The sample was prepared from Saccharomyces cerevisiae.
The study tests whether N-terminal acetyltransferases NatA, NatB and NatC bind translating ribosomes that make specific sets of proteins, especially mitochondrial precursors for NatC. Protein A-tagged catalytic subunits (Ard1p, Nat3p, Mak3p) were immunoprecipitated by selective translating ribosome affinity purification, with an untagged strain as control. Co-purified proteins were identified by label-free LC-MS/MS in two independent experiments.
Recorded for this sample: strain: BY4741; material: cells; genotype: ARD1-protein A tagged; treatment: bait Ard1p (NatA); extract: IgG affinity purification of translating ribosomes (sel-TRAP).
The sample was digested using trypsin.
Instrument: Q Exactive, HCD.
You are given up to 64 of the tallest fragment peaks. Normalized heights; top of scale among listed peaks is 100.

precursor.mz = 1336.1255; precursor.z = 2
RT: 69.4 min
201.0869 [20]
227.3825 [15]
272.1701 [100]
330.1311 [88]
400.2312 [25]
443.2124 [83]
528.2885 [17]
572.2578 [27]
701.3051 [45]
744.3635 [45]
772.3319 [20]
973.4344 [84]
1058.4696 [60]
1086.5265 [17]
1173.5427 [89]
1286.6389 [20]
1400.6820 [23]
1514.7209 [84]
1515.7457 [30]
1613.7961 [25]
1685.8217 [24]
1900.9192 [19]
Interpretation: [Acetyl]-SAEIEEATNAVNNLSINDSEQQPR - near certain
PTMs: acetylation on the N-terminus
Elemental formula: C108H175N33O46
Intensity explained: 91%
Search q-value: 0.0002
Taxon: Saccharomyces cerevisiae
Neutral mass: 2670.236 Da
Residues the ladder does not order: S1-A2, T8-A10, N17-D18, S19-E20, P23-R24
What each peak is:
y2 +PR	272.1701
y3 +Q	400.2312
y4 +Q	528.2885
y6 +SE	744.3635
y8 +ND	973.4344
y9 +I	1086.5265
y10 +S	1173.5427
y11 +L	1286.6389
y12 +N	1400.6820
y13 +N	1514.7209
y14 +V	1613.7961
b2 +[Acetyl]-SA	201.0869
b3 +E	330.1311
b4 +I	443.2124
b5 +E	572.2578
b6 +E	701.3051
b7 +A	772.3319
b10 +TNA	1058.4696